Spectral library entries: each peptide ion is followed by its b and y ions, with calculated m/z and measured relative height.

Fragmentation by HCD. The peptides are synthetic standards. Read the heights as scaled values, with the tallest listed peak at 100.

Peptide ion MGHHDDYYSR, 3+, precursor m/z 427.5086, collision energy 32
  [175.119, 35] = y1
  [189.069, 7] = b2
  [213.111, 5] = y3++
  [262.151, 68] = y2
  [289.611, 5] = b5++
  [294.642, 2] = y4++
  [326.128, 12] = b3
  [347.124, 23] = b6++
  [425.214, 100] = y3
  [463.187, 6] = b4
  [478.199, 92] = y7++
  [546.728, 23] = y8++
  [575.239, 35] = y9++
  [578.214, 4] = b5
  [588.278, 88] = y4
  [693.241, 20] = b6
  [703.305, 55] = y5
  [818.332, 81] = y6
  [856.304, 6] = b7
  [955.390, 86] = y7

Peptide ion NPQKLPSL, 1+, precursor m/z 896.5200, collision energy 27
  [212.103, 1] = b2
  [316.187, 4] = y3
  [340.162, 9] = b3
  [429.271, 2] = y4
  [468.257, 23] = b4
  [557.366, 8] = y5
  [581.341, 100] = b5
  [685.424, 3] = y6
  [782.477, 3] = y7

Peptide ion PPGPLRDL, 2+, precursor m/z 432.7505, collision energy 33
  [132.102, 1] = y1
  [195.113, 3] = b2
  [247.129, 1] = y2
  [252.134, 3] = b3
  [307.187, 18] = y5++
  [335.698, 1] = y6++
  [384.224, 30] = y7++
  [403.230, 5] = y3
  [462.271, 1] = b5
  [516.314, 9] = y4
  [613.367, 36] = y5
  [670.388, 96] = y6
  [733.399, 1] = b7
  [767.441, 100] = y7

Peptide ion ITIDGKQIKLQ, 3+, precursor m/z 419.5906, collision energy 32
  [147.076, 53] = y1
  [215.139, 42] = b2
  [260.160, 31] = y2
  [315.203, 1] = y5++
  [379.250, 7] = y6++
  [388.255, 33] = y3
  [407.761, 33] = y7++
  [465.274, 100] = y8++
  [499.306, 4] = b9++
  [501.340, 23] = y4
  [521.816, 38] = y9++
  [572.340, 27] = y10++
  [629.398, 20] = y5
  [756.425, 5] = b7
  [757.493, 4] = y6
  [814.515, 9] = y7
  [929.541, 56] = y8
  [997.604, 3] = b9
  [1042.625, 1] = y9

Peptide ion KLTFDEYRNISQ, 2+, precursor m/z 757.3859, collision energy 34
  [147.076, 56] = y1
  [234.108, 63] = y2
  [242.186, 85] = b2
  [343.234, 28] = b3
  [347.193, 2] = y3
  [449.221, 3] = b7++
  [461.235, 3] = y4
  [490.302, 9] = b4
  [527.272, 6] = b8++
  [584.293, 26] = b9++
  [605.329, 15] = b5
  [617.337, 22] = y5
  [640.835, 15] = b10++
  [684.351, 15] = b11++
  [734.372, 5] = b6
  [780.400, 60] = y6
  [897.435, 2] = b7
  [909.442, 71] = y7
  [1024.469, 63] = y8
  [1053.536, 3] = b8
  [1167.579, 7] = b9
  [1171.538, 66] = y9
  [1272.585, 100] = y10
  [1280.663, 3] = b10
  [1385.670, 7] = y11

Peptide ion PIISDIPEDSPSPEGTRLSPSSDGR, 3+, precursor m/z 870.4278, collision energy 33
  [175.119, 14] = y1
  [211.144, 53] = b2
  [232.140, 50] = y2
  [324.228, 12] = b3
  [526.287, 43] = b5
  [566.789, 8] = y11++
  [705.316, 5] = y7
  [771.879, 6] = y15++
  [815.395, 70] = y16++
  [872.908, 17] = y17++
  [985.956, 100] = y19++
  [1042.498, 24] = y20++
  [1100.012, 7] = y21++
  [1143.528, 20] = y22++
  [1200.070, 14] = y23++
  [1256.612, 9] = y24++

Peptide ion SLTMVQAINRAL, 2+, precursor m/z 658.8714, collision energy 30
  [132.102, 23] = y1
  [201.123, 38] = b2
  [302.171, 40] = b3
  [359.240, 9] = y3
  [433.212, 16] = b4
  [473.283, 33] = y4
  [532.280, 9] = b5
  [586.367, 33] = y5
  [657.404, 56] = y6
  [660.339, 4] = b6
  [785.463, 100] = y7
  [884.531, 50] = y8
  [1015.572, 24] = y9
  [1116.619, 24] = y10

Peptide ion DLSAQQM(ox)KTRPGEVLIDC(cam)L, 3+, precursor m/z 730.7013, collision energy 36
  [132.102, 71] = y1
  [229.118, 73] = b2
  [292.133, 100] = y2
  [316.150, 35] = b3
  [387.187, 13] = b4
  [407.159, 20] = y3
  [515.246, 19] = b5
  [588.296, 8] = b10++
  [633.328, 8] = y5
  [665.333, 20] = b12++
  [729.854, 40] = b13++
  [779.388, 63] = b14++
  [835.930, 72] = b15++
  [892.472, 13] = b16++
  [949.986, 36] = b17++
  [1175.584, 11] = b10

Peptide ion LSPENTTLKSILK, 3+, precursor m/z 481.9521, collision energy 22
  [147.113, 1] = y1
  [201.123, 19] = b2
  [260.197, 1] = y2
  [460.313, 1] = y4
  [509.319, 1] = y9++
  [573.840, 2] = y10++
  [588.408, 1] = y5
  [622.366, 100] = y11++
  [665.882, 16] = y12++
  [701.492, 1] = y6
  [802.540, 1] = y7
  [984.536, 1] = b9
  [1017.630, 1] = y9

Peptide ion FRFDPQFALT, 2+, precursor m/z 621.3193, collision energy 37
  [120.066, 5] = y1
  [233.150, 9] = y2
  [304.177, 1] = b2
  [332.166, 4] = b5++
  [396.195, 5] = b6++
  [451.245, 4] = b3
  [469.730, 4] = b7++
  [505.248, 1] = b8++
  [566.272, 100] = b4
  [663.325, 6] = b5
  [791.383, 84] = b6
  [791.393, 84] = y7
  [938.452, 18] = b7
  [938.462, 18] = y8
  [1009.489, 25] = b8
  [1094.563, 2] = y9

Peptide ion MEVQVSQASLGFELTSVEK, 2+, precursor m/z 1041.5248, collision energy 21
  [147.113, 17] = y1
  [261.090, 34] = b2
  [276.155, 36] = y2
  [360.159, 61] = b3
  [375.224, 11] = y3
  [462.256, 21] = y4
  [488.217, 56] = b4
  [563.304, 20] = y5
  [587.286, 94] = b5
  [674.318, 18] = b6
  [676.388, 13] = y6
  [802.376, 16] = b7
  [805.430, 24] = y7
  [861.949, 14] = y16++
  [873.413, 54] = b8
  [952.499, 23] = y8
  [960.445, 12] = b9
  [1009.520, 100] = y9
  [1073.530, 20] = b10
  [1122.604, 29] = y10
  [1209.636, 53] = y11
  [1280.673, 46] = y12
  [1408.732, 19] = y13
  [1495.764, 60] = y14